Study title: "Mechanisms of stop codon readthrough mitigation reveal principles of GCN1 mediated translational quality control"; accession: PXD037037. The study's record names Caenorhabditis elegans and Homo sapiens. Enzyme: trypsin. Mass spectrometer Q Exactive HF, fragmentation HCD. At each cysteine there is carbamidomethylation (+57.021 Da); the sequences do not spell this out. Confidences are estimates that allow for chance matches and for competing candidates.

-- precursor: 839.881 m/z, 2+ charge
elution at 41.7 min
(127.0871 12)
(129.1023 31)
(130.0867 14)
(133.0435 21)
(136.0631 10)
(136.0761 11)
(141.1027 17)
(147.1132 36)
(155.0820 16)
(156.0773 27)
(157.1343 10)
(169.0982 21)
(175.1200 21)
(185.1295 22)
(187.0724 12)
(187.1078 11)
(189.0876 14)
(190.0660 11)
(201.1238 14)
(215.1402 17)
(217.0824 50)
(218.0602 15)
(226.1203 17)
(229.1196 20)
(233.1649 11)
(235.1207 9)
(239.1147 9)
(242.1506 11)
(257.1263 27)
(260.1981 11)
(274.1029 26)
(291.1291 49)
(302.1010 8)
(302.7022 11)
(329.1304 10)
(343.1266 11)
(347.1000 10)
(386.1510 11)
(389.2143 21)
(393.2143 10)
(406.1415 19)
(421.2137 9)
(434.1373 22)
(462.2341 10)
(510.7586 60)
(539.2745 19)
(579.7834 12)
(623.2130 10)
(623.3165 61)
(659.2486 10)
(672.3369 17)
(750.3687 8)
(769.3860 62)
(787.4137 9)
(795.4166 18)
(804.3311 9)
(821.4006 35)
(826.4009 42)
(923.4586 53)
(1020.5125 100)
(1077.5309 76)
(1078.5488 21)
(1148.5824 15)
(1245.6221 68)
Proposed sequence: SEGCPAGPPGPPGEGGQK [very strong, 99%]
Theoretical neutral mass: 1677.7417 Da; Bonds covered: 12 of 17; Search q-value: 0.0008; Protein: Cuticle collagen 19 (col-19, P18835); Location: 95-112; Organism: Caenorhabditis elegans
Marked peaks:
147.11,y1
389.21,y4
672.34,y7
769.39,y8
826.40,y9
923.46,y10
462.23,y10^2+
1020.51,y11
510.76,y11^2+
1077.53,y12
539.27,y12^2+
1148.58,y13
1245.62,y14
623.32,y14^2+
217.08,b2
274.10,b3
434.14,b4
659.25,b7
129.10,y1-18
130.09,y1-17
189.09,a2
406.14,a4
127.09,int. GP-28
141.10,int. PA-28
155.08,int. GP
169.10,int. PA
187.07,int. EG
190.07,int. GC-28
218.06,int. GC
226.12,int. PAG
329.13,int. CPA
347.10,int. EGC
386.15,int. GCPA
133.04,imm. C(cam)